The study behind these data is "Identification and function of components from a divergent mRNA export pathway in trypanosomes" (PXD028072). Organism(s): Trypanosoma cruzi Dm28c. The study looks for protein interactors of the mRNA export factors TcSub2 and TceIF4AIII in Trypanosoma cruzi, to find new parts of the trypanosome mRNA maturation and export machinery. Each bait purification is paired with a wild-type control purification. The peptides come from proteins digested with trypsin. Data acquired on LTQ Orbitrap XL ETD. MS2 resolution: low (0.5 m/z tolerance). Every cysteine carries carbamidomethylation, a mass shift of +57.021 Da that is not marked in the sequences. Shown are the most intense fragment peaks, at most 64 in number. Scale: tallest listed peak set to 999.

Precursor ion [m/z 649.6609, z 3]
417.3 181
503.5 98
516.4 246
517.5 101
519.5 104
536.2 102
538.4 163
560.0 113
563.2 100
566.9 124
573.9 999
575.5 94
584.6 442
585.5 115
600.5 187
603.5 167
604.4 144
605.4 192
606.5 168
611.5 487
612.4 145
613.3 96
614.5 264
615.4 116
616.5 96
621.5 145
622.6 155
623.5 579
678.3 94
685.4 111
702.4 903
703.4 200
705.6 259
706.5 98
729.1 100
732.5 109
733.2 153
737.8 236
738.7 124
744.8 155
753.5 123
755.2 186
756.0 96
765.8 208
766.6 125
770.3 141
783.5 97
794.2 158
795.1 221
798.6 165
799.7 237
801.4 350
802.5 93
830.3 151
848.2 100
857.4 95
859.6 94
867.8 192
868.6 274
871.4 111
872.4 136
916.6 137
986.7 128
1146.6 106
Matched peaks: {"y3 +QNR": 417.3, "y4 +V": 516.4, "y6 +AD": 702.4, "y7 +V": 801.4, "y16++": 916.6, "b9++": 538.4, "b10 +A": 1146.6, "b10++": 573.9, "b11++ +V": 623.5, "b14++ +ADV": 765.8, "y8 or b7-H2O": 872.4, "y4 M+1": 517.5, "y6 M+1": 703.4, "y7 M+1": 802.5}
Plausible peptides:
1. DRLNIDYANAVADVQNR, probability 0.99
PTMs: none; Formula: C81H131N27O29; Mass error: +0.1 ppm; Explained intensity: 36%; Bonds covered: 6 of 16; Neutral mass: 1945.961 Da; Order not fixed by the main ion series: R2-N9, A12-D13, Q15-R17